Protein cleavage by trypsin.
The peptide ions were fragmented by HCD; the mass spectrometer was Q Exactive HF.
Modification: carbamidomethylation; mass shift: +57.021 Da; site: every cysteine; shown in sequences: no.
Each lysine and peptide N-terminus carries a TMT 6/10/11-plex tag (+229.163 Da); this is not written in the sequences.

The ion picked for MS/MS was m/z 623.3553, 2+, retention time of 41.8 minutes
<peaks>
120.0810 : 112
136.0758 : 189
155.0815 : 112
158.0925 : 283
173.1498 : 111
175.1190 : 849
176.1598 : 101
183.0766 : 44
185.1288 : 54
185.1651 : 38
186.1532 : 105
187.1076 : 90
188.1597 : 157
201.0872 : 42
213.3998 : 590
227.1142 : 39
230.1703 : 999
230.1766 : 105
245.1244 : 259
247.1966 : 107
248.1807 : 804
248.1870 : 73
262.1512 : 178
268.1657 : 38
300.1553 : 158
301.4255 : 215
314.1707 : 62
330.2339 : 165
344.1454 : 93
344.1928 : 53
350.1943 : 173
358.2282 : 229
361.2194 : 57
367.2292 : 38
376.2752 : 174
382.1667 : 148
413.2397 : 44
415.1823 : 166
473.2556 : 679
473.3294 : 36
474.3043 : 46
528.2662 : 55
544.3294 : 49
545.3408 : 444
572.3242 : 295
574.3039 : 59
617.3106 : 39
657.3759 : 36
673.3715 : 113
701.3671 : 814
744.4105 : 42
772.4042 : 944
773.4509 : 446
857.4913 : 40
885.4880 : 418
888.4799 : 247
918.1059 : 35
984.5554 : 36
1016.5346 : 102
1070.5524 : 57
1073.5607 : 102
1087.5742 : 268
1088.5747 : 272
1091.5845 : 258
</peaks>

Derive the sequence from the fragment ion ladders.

With a charge of 2+, the precursor at m/z 623.3553 amounts to 1244.696 Da as a neutral molecule.

From a start of water plus a proton (19.018), the y ions read from the C-terminal end:
y1 175.1190: +156.1012 = R
y2 262.1512: +87.0322 = S
y3 361.2194: +99.0682 = V
y4 474.3043: +113.0849 = L/I
y5 545.3408: +71.0365 = A
y7 773.4509: +228.1101 = a gap that could be D + L/I, or E + V, or M + P
y8 888.4799: +115.0290 = D
From: last y ion; to: whole peptide (MH+); difference: 357.22 = Q with the terminal +229.16

b ions, from the N-terminus, starting at a proton (1.007):
b1 358.2282: +357.2209 = Q with the terminal +229.16
b2 473.2556: +115.0274 = D
b3 572.3242: +99.0686 = V
b4 701.3671: +129.0429 = E
b5 772.4042: +71.0371 = A
b6 885.4880: +113.0838 = L/I
b7 984.5554: +99.0674 = V
From the final b ion to the whole peptide (MH+ minus water): 243.14 = a gap that could be R + S

We match the spectrum to QDVEALVSR, calculated mass 1244.693 Da. The masses do not tell L from I, so that choice is not read from the ladders.

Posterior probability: 99%
Fragment ions:
| m/z | ion |
|---|---|
| 158.0925 | y1-NH3 |
| 175.1190 | y1 |
| 183.0766 | int. EA-H2O |
| 185.1288 | int. AL |
| 187.1076 | int. VS |
| 201.0872 | int. EA |
| 230.1703 | whole tag |
| 245.1244 | y2-NH3 |
| 262.1512 | y2 |
| 300.1553 | int. VEA |
| 314.1707 | int. EAL |
| 330.2339 | a1 |
| 344.1454 | int. DVE |
| 344.1928 | y3-NH3 |
| 358.2282 | b1 |
| 361.2194 | y3 |
| 413.2397 | int. VEAL |
| 415.1823 | int. DVEA |
| 473.2556 | b2 |
| 474.3043 | y4 |
| 544.3294 | a3 |
| 545.3408 | y5 |
| 572.3242 | b3 |
| 673.3715 | a4 |
| 701.3671 | b4 |
| 744.4105 | a5 |
| 772.4042 | b5 |
| 773.4509 | y7 |
| 857.4913 | a6 |
| 885.4880 | b6 |
| 888.4799 | y8 |
| 984.5554 | b7 |